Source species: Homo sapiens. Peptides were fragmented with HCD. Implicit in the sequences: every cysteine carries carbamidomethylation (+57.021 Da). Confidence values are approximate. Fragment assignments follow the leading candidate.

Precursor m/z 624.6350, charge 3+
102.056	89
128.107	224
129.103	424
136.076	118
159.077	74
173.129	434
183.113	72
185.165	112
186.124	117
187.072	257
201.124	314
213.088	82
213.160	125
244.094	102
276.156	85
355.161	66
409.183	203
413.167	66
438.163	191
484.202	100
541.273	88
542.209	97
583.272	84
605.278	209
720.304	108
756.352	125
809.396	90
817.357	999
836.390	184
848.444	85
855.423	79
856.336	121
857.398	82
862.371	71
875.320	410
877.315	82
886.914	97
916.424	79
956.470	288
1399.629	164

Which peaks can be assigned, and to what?
* 276.156 = y2
* 605.278 = y5
* 720.304 = y6
* 817.357 = y7
* 409.183 = y7^2+
* 916.424 = y8
* 1399.629 = y12
* 836.390 = y15^2+
* 886.914 = y16^2+
* 201.124 = b2
* 956.470 = b9
* 129.103 = y1-18
* 183.113 = b2-18
* 173.129 = a2
* 159.077 = int. DA-28
* 186.124 = int. GK
* 187.072 = int. DA
* 213.088 = int. PD
* 355.161 = int. PEQ
* 413.167 = int. PDAE
* 484.202 = int. PEQE
* 542.209 = int. PDAEE
* 583.272 = int. PEQEV
* 102.056 = immonium E

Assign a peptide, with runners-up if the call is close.
VTSGKPEQEVPDAEEEK
Match confidence: high, 99%

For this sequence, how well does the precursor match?
theoretical_mz=624.6338; error=+1.9 ppm.

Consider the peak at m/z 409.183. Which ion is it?
You are looking at y7^2+ at m/z 409.183, which corresponds to the last 7 residues (PDAEEEK), charge 2+.

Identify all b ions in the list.
b2 and b9.

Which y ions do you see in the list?
y2, y5, y6, y7, y8, y12, y15 and y16.